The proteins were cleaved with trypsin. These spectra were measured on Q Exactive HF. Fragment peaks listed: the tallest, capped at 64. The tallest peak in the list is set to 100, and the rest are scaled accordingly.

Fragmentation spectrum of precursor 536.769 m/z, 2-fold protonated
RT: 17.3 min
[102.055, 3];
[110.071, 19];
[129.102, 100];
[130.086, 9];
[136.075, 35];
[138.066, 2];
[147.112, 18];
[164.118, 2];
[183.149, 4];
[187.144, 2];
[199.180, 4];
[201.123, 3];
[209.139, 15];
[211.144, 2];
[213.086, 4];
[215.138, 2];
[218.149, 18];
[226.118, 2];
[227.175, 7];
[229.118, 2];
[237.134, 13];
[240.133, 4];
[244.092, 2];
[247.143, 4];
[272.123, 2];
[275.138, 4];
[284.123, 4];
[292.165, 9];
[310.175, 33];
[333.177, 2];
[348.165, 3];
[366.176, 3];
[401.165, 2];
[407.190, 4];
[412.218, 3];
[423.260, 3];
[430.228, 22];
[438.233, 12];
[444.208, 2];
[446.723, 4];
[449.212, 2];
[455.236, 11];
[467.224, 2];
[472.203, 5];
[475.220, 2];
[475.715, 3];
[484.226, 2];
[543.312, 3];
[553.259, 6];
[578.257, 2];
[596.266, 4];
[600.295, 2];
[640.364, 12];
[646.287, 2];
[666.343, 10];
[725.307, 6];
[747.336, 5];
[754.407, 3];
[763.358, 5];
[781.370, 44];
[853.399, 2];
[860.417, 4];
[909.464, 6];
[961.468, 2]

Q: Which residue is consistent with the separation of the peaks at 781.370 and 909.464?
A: Observed 128.094, residue mass 128.095, matched to lysine (K).

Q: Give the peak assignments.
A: y1 +K = 147.112, y2 +Y = 310.175, y4 +GA = 438.233, y5 +D = 553.259, y6 +L = 666.343, y7 +D = 781.370, y8 +K = 909.464, y8^2+ = 455.236, b2 +YK = 292.165, b3 +D = 407.190, b7 = 763.358, y1-18 = 129.102, y1-17 = 130.086, y8-17^2+ = 446.723, b2-17 = 275.138, internal-DGA = 244.092, internal-DLDG = 401.165, imm(Y) = 136.075

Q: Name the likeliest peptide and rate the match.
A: YKDLDGAYK, probability 99%
Probable co-eluting peptide: HVETEEKNPLPDAK/3 at m/z 536.27, with y2 = 218.149, b2 = 237.134, y3 = 333.177, b3 = 366.176, y4 = 430.228, b4 = 467.224, y5 = 543.312, b5 = 596.266, y6 = 640.364, b6 = 725.307, y7 = 754.407, b7 = 853.399